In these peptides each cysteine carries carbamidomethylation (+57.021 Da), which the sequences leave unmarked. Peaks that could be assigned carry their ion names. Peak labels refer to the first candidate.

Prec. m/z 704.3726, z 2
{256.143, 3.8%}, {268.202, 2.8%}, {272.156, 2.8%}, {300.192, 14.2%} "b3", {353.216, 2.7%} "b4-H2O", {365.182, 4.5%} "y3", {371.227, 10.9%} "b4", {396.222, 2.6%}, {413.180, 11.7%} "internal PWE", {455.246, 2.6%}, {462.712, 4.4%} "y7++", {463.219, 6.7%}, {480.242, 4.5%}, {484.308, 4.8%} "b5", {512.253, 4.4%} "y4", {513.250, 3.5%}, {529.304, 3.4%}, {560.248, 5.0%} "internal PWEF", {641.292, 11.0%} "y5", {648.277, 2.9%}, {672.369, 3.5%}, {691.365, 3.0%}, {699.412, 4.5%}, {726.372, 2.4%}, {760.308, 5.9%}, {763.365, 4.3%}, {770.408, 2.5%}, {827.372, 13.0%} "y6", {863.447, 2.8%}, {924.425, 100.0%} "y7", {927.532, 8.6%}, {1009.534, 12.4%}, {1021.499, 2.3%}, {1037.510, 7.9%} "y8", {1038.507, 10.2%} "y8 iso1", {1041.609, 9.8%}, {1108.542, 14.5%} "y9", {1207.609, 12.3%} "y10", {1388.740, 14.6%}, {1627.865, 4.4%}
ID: TVVAIPWEFSMK
Assignment confidence: 0.99
Molecular formula: C67H102N14O17S
Monoisotopic mass: 1406.7268 Da
Error: +2.7 ppm
Intensity explained: 66%
Backbone bonds with an ion: 8 of 11
Precursor neutral mass: 1406.731 Da

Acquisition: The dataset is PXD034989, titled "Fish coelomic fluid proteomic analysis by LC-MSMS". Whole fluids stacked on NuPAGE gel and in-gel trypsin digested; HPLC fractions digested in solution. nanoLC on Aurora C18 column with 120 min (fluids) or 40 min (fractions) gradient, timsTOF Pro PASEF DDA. The digestion used trypsin. Measured on timsTOF Pro.